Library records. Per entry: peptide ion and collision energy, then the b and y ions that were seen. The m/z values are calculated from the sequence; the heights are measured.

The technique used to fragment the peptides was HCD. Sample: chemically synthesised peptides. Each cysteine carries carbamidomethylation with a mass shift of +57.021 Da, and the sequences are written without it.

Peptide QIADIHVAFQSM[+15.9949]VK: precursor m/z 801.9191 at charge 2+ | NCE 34
147.1128 100 y1
242.1499 11 b2
246.1812 27 y2
313.1870 8 b3
428.2140 34 b4
541.2980 27 b5
755.3756 44 y6
848.4625 11 b8
925.4811 23 y8

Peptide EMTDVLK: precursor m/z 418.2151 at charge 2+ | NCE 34
147.1128 100 y1
260.1969 63 y2
261.0904 2 b2
288.1736 2 y5^2
359.2653 25 y3
474.2922 32 y4
575.3399 52 y5
706.3804 5 y6

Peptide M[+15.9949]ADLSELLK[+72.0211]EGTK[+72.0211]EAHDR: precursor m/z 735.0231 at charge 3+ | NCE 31
175.1190 89 y1
219.0798 69 b2
249.6246 2 y4^2
290.1459 41 y2
334.1067 59 b3
414.2039 24 y6^2
427.2048 43 y3
447.1908 14 b4
493.2385 19 y8^2
498.2419 49 y4
534.2228 7 b5
557.7598 10 y9^2
609.7997 6 b10^2
627.2845 49 y5
638.3105 1 b11^2
657.8179 31 y10^2
714.3599 43 y11^2
776.3495 20 b7
788.8924 2 b13^2
835.4232 17 y13^2
853.4137 1 b14^2
878.9392 24 y14^2
889.4335 11 b8
928.4483 28 y7
935.4813 11 y15^2
985.4697 100 y8
992.9948 6 y16^2
1028.5133 7 y17^2
1089.5497 2 b9
1114.5123 79 y9
1218.5923 1 b10
1314.6284 38 y10
1427.7125 10 y11
1776.8572 2 b15